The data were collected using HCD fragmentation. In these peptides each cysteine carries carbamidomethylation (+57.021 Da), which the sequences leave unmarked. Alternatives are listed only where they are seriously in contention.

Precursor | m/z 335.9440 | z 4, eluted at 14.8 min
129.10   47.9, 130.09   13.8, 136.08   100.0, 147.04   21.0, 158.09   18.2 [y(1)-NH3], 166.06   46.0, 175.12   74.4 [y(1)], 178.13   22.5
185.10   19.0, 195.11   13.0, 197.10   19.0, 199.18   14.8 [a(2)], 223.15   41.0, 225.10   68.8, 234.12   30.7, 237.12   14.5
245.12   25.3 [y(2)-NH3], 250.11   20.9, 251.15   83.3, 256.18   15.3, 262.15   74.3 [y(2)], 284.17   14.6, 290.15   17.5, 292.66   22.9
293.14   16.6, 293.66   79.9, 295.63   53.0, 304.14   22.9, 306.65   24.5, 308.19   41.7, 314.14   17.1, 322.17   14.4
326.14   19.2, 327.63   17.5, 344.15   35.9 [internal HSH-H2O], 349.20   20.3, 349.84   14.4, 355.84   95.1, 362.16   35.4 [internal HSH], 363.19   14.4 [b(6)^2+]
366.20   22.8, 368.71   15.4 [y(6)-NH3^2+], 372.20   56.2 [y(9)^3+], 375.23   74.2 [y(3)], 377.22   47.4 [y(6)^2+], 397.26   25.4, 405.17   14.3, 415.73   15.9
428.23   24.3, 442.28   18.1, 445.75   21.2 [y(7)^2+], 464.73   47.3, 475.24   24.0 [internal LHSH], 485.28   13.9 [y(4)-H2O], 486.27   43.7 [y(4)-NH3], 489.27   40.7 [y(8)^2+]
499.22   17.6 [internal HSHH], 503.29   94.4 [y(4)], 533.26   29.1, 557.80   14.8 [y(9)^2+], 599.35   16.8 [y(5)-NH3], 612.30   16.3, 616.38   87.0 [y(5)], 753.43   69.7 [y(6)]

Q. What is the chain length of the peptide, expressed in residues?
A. 11 residues long.

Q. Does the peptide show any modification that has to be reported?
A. No.

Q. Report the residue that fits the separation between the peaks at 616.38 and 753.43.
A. The residue matching the gap of 137.05 is histidine (H), residue mass 137.06.

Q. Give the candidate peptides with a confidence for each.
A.
  ILHSHHLQISR: 99%